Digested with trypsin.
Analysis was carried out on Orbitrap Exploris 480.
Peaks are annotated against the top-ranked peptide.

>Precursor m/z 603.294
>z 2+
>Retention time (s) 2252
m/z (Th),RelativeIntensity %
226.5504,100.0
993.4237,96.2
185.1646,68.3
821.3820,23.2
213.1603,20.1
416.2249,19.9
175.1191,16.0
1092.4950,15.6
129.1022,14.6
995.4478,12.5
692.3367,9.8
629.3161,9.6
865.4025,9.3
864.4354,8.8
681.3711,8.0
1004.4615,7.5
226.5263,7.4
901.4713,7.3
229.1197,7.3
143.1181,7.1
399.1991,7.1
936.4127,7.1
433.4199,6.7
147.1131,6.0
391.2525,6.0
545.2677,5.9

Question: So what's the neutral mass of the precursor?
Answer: M = (m/z − 1.00728) × 2 = 1204.573 Da.

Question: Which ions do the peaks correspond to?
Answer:
175.1191	y1
416.2249	y4
545.2677	y5
692.3367	y6
821.3820	y7
936.4127	y8
993.4237	y9
1092.4950	y10
213.1603	b2
399.1991	y4-NH3
185.1646	a2

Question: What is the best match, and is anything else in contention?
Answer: IVGDEFEGPSR
Confidence: 99%

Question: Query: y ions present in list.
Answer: y1, y4, y5, y6, y7, y8, y9 and y10.

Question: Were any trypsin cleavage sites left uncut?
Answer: Zero missed sites.

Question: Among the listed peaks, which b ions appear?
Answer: b2.

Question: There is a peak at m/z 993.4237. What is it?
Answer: Peak m/z 993.4237 -> y9: the last 9 residues (GDEFEGPSR), charge 1+.